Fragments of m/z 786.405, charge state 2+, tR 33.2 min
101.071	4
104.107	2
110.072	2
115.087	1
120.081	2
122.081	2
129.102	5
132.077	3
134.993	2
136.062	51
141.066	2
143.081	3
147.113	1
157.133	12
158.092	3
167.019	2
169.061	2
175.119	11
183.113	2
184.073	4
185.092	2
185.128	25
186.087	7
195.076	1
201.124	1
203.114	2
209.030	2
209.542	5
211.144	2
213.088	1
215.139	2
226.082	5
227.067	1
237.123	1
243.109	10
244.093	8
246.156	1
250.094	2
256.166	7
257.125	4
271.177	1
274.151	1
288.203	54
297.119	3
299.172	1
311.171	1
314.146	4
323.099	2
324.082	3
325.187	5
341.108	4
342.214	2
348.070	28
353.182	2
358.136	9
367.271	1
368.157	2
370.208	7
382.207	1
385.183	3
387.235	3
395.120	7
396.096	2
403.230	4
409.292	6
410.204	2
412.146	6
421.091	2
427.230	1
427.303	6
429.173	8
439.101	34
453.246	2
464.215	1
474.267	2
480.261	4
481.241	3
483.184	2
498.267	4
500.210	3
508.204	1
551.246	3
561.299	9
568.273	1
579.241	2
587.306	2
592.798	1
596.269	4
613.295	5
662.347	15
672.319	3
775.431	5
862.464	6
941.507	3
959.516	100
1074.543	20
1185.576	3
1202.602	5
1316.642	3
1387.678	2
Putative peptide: LAANQDPSLTSADIR (99%)
Mods: none | Elemental formula: C65H110N20O25 | Share of listed intensity explained: 61% | Bond coverage: 13 of 14
Fragment matches: 175.119 y1+; 288.203 y2+; 403.230 y3+; 474.267 y4+; 561.299 y5+; 662.347 y6+; 775.431 y7+; 862.464 y8+; 959.516 y9+; 480.261 y9++; 1074.543 y10+; 1202.602 y11+; 1316.642 y12+; 1387.678 y13+; 185.128 b2+; 256.166 b3+; 370.208 b4+; 498.267 b5+; 613.295 b6+; 158.092 y1-NH3+; 271.177 y2-NH3+; 941.507 y9-H2O+; 1185.576 y11-NH3+; 592.798 y11-H2O++; 353.182 b4-NH3+; 481.241 b5-NH3+; 596.269 b6-NH3+; 157.133 a2+; 342.214 a4+; 115.087 int. AA-CO; 143.081 int. AA; 183.113 int. SL-H2O; 185.092 int. PS; 186.087 int. AN; 201.124 int. SL; 213.088 int. DP; 215.139 int. LT; 243.109 int. NQ; 244.093 int. QD; 257.125 int. AAN; 314.146 int. ANQ; 358.136 int. NQD; 385.183 int. AANQ; 429.173 int. ANQD; 101.071 Imm-Q

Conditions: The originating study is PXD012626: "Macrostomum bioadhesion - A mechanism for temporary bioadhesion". The sample is from Macrostomum lignano. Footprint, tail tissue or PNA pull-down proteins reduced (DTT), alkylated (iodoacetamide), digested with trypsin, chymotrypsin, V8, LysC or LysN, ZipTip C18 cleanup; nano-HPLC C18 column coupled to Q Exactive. Experimental condition: strain: DV1. Enzyme used for proteolysis: trypsin. MS/MS on Q Exactive, fragmentation by HCD.